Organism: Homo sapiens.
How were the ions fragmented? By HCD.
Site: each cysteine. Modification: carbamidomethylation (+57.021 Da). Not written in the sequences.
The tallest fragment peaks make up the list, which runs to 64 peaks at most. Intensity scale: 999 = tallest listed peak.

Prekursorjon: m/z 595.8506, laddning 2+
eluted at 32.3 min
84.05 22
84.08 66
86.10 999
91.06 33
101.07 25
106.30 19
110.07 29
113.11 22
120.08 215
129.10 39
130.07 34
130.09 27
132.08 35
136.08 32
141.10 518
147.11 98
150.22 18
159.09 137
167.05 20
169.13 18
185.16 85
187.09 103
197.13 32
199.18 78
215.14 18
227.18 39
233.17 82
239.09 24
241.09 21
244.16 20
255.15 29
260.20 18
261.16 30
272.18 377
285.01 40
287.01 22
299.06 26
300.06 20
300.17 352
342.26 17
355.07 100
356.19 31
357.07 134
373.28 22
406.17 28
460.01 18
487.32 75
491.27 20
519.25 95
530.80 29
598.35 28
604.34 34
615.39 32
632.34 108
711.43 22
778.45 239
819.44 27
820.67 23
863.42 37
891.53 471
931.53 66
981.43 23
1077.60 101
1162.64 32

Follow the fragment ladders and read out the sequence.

The precursor is at m/z 595.8506, its charge is 2+, and its neutral mass is 1189.687 Da.

y ions, from the C-terminus, starting at water plus a proton (19.018):
y1 147.11: +128.09 = K
y2 260.20: +113.09 = L/I
y3 373.28: +113.08 = L/I
y4 487.32: +114.04 = N
y5 615.39: +128.07 = Q
y6 778.45: +163.06 = Y
y7 891.53: +113.08 = L/I
y8 1077.60: +186.07 = W
From: last y ion; to: whole peptide (MH+); difference: 113.09 = L/I

The match is the peptide IWLYQNLIK. Its calculated mass is 1189.686 Da. Note that the steps do not separate L from I.

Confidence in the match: very strong
Assigned peaks: 84.05 Imm-Q-NH3, 84.08 Imm-K-NH3, 86.10 Imm-L/I, 101.07 Imm-Q, 129.10 y1-H2O, 130.09 y1-NH3, 136.08 Imm-Y, 147.11 y1, 159.09 Imm-W, 199.18 LI-CO internal, 227.18 LI internal, 244.16 y4++, 260.20 y2, 272.18 a2, 300.17 b2, 356.19 QNL internal, 373.28 y3, 406.17 YQN internal, 487.32 y4, 519.25 LYQN internal, 530.80 y8-NH3++, 598.35 y5-NH3, 615.39 y5, 778.45 y6, 891.53 y7, 1077.60 y8